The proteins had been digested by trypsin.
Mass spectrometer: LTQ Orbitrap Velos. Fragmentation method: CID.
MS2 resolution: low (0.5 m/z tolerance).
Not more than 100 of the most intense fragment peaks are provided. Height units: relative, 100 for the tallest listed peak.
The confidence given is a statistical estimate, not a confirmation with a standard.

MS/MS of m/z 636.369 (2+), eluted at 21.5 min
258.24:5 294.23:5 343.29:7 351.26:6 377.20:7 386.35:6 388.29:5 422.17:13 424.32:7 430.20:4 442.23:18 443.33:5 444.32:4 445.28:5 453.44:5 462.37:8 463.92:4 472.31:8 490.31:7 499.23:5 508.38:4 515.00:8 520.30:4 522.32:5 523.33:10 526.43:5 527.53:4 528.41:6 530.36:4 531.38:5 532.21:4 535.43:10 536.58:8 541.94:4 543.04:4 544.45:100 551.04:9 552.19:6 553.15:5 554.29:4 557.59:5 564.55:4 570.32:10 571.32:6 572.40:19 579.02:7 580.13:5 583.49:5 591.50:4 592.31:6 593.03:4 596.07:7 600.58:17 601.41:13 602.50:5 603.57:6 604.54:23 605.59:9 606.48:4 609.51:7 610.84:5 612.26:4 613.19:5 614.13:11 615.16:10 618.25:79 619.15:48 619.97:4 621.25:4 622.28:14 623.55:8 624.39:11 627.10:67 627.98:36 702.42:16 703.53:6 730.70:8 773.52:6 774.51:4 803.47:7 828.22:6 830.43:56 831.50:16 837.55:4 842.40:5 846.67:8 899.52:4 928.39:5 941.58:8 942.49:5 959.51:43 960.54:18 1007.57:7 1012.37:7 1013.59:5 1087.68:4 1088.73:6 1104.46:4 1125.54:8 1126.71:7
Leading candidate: AIKEGAGNASLIK - near certain
Mods: none | Chemical formula: C55H98N16O18 | Matched intensity: 38% | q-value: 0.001 | Observed mass: 1270.723 Da | Residues the ladder does not order: A1-I2, G7-N8, A9-S10
Interpreted peaks: y11++ at 544.45 | prec-H2O++ at 627.10 | y9 at 830.43 | y10 at 959.51 | b4 at 442.23 | y10 iso1 at 960.54 | y9 iso1 at 831.50 | y7 at 702.42 | b6 at 570.32 | y11-H2O++ at 535.43 | b12 at 1125.54 | y10-H2O at 941.58 | b12 iso1 at 1126.71 | b4-H2O at 424.32 | y8 at 773.52 | y7 iso1 at 703.53 | b5 at 499.23 | y5 at 531.38 | y11 at 1087.68 | b10 at 899.52